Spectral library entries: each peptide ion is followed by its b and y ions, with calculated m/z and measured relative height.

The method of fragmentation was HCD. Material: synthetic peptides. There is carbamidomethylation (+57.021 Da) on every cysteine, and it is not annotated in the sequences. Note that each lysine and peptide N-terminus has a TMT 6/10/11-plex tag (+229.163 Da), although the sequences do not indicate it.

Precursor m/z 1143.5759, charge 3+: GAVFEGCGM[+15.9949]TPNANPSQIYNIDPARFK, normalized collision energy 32
287.192 20 b1
358.229 60 b2
376.276 50 y1
424.271 999 y5++
457.297 110 b3
481.785 20 y6++
523.344 30 y2
595.348 20 y8++
604.366 70 b4
676.880 40 y9++
733.408 130 b5
790.430 30 b6
797.451 20 y11++
847.535 240 y5
889.494 160 y13++
946.515 40 y14++
950.460 50 b7
962.562 40 y6
982.034 20 y15++
1007.482 40 b8
1087.581 110 y17++
1154.517 40 b9
1189.689 30 y8
1255.565 60 b10
1348.660 10 y22++
1352.752 40 y9
1465.836 10 y10
1651.741 20 b14
1777.980 20 y13

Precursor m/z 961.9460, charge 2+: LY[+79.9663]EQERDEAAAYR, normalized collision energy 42
175.119 999 y1
338.182 170 y2
343.254 669 b1
409.219 140 y3
476.236 50 y8++
480.257 170 y4
551.294 410 y5
564.768 60 b6++
586.284 210 b2
604.786 80 y10++
622.281 90 b7++
680.336 809 y6
686.803 60 b8++
715.327 290 b3
722.321 110 b9++
795.363 320 y7
843.385 250 b4
874.890 50 b12++
951.464 50 y8
972.428 170 b5
1243.556 60 b7

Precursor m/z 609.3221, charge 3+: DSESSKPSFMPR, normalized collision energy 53
175.119 968 y1
272.172 860 y2
345.197 999 b1
403.212 154 y3
432.229 476 b2
546.800 522 b6++
550.281 108 y4
561.272 707 b3
637.313 92 y5
638.843 77 b8++
648.304 492 b4
734.365 630 y6
735.336 446 b5

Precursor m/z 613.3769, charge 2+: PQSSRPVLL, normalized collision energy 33
132.102 40 y1
245.186 210 y2
344.254 20 y3
393.227 100 b5++
441.307 40 y4
441.753 120 b6++
491.288 959 b7++
547.830 999 b8++
785.447 60 b5
981.568 210 b7
1094.652 30 b8